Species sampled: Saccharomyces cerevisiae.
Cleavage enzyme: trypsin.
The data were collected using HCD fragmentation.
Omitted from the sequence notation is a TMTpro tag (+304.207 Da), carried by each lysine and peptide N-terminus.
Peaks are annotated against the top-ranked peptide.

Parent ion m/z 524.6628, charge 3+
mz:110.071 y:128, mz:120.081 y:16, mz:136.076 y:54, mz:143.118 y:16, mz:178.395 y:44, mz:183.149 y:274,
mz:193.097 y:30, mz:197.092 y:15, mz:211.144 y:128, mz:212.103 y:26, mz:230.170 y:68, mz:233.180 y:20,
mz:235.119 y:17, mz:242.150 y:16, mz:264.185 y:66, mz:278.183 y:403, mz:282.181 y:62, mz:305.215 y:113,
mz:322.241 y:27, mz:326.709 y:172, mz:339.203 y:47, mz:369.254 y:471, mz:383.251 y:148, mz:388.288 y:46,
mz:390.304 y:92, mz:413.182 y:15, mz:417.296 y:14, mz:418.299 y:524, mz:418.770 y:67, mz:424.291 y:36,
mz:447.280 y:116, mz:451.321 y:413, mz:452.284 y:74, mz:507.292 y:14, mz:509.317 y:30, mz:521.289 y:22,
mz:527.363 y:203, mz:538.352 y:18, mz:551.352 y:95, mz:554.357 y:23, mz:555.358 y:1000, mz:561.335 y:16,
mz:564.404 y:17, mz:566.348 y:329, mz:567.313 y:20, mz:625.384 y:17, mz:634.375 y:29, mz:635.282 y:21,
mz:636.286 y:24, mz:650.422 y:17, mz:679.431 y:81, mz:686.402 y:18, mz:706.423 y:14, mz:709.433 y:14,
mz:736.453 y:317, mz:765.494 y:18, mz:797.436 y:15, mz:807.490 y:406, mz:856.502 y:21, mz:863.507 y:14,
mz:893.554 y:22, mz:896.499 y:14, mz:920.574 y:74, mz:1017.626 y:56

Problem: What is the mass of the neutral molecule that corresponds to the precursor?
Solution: Evaluating 3 × (m/z − 1.00728) gives 1570.967 Da.

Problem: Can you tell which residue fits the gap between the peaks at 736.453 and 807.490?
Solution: Taking the difference yields 71.037, in agreement with alanine (A), residue mass 71.037.

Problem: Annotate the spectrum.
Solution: 451.32 = y1 | 566.35 = y2 | 679.43 = y3 | 736.45 = y4 | 807.49 = y5 | 920.57 = y6 | 1017.63 = y7 | 509.32 = y7^2 | 418.30 = b1 | 555.36 = b2 | 278.18 = b2^2 | 326.71 = b3^2 | 765.49 = b4 | 383.25 = b4^2 | 418.77 = b5^2 | 893.55 = b6 | 447.28 = b6^2 | 561.34 = b8^2 | 390.30 = a1 | 527.36 = a2 | 183.15 = int. PL-CO | 211.14 = int. PL | 235.12 = int. HP | 242.15 = int. LAG | 282.18 = int. PLA | 339.20 = int. PLAG | 452.28 = int. PLAGL | 567.31 = int. PLAGLD | 110.07 = H immonium | 305.22 = tag ion

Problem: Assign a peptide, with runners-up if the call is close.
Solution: LHPLAGLDK (99%)

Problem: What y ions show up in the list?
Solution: y1, y2, y3, y4, y5, y6 and y7.

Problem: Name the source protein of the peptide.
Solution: Mitochondrial import inner membrane translocase subunit TIM23 (TIM23, P32897), residues 58 to 66.